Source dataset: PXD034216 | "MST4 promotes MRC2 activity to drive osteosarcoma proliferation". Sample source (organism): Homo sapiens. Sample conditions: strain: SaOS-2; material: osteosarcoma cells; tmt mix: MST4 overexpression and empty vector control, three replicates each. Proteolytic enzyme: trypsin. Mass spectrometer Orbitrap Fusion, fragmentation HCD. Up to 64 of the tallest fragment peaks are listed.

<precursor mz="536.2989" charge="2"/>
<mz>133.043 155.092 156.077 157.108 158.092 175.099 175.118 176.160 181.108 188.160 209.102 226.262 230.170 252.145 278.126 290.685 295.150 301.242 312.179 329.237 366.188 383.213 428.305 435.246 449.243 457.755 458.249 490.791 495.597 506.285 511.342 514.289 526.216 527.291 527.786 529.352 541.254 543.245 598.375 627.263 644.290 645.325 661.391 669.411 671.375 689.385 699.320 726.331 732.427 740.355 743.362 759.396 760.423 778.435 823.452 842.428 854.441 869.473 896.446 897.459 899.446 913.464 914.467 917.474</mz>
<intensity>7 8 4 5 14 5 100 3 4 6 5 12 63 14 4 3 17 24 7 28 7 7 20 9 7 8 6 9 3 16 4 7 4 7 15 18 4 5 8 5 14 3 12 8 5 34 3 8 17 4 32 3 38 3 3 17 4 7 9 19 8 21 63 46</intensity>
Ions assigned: 133.043 (imm C(cam)), 157.108 (y1-H2O+), 158.092 (y1-NH3+), 175.118 (y1+), 181.108 (AH-CO internal), 209.102 (AH internal), 230.170 (whole tag), 295.150 (y2-NH3+), 301.242 (a1+), 312.179 (y2+), 329.237 (b1+), 366.188 (y3-NH3+), 383.213 (y3+), 428.305 (b2+), 449.243 (b6++), 511.342 (b3-H2O+), 526.216 (y4-NH3+), 527.291 (precursor-H2O++), 527.786 (precursor-NH3++), 529.352 (b3+), 543.245 (y4+), 627.263 (y5-NH3+), 644.290 (y5+), 661.391 (a4+), 671.375 (b4-H2O+), 689.385 (b4+), 726.331 (y6-NH3+), 732.427 (a5+), 743.362 (y6+), 760.423 (b5+)
Ranking:
* (+229.16)-VVTC(+57.02)AHR - 0.99
Formula: C42[13C]4H79N14[15N]O12S
Monoisotopic mass: 1070.5858 Da
Explained intensity: 60%
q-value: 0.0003
From protein: Integrin alpha-6 (ITGA6, P23229)
Position in protein: 128-134
Protein's organism: Homo sapiens